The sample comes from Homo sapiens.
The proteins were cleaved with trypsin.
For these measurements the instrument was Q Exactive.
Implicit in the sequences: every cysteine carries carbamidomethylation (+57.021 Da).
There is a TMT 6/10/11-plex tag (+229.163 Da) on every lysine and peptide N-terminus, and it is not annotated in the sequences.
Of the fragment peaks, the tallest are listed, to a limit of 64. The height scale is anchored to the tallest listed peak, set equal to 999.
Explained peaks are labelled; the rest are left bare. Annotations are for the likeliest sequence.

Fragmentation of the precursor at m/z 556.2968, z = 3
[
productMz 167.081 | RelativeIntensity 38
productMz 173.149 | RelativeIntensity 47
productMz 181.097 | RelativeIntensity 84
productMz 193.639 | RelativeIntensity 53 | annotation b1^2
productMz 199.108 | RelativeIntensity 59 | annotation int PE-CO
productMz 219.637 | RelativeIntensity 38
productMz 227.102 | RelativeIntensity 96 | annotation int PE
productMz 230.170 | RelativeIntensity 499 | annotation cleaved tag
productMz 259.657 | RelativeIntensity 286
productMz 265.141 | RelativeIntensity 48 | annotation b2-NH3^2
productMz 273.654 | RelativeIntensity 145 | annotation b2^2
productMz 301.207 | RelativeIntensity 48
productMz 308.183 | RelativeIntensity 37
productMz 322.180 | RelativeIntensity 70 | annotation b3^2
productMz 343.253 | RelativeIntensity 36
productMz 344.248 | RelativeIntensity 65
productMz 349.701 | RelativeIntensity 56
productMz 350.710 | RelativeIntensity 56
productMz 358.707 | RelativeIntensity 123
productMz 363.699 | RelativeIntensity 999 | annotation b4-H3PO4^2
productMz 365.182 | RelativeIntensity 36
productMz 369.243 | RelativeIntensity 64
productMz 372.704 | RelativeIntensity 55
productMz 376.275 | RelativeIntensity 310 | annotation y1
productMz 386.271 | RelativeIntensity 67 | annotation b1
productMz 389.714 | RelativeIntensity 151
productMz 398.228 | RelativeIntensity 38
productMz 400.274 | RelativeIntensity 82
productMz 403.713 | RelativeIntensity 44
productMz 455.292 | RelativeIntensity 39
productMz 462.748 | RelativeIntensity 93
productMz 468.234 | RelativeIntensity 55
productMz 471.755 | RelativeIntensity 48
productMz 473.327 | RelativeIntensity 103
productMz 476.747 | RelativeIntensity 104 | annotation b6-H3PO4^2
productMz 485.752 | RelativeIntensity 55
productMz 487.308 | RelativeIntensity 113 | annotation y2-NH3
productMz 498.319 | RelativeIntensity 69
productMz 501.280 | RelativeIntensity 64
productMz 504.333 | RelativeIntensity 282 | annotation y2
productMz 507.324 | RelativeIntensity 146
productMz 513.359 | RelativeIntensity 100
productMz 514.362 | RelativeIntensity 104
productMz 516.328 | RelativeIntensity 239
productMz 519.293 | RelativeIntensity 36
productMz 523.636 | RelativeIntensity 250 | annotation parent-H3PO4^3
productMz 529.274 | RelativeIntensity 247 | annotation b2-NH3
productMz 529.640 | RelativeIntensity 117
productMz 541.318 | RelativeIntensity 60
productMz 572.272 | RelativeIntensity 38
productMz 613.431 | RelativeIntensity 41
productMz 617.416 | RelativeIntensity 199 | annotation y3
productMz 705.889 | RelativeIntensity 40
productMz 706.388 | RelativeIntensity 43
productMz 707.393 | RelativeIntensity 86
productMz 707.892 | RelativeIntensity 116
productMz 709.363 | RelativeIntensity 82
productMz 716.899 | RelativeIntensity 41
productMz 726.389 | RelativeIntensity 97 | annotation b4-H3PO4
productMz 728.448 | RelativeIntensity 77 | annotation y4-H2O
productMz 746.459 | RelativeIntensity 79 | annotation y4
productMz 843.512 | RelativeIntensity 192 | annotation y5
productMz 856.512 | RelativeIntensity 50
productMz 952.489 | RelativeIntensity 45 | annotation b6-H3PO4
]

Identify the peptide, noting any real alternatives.
RCPT[+79.9663]PEIQK (0.99)

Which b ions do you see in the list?
b1, b2 and b3.

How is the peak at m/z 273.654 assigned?
The peak at m/z 273.654 is assigned to b2^2, which represents the first 2 residues (RC), charge 2+.

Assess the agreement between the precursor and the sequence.
m/z (calc) = 556.2966; error = +0.4 ppm.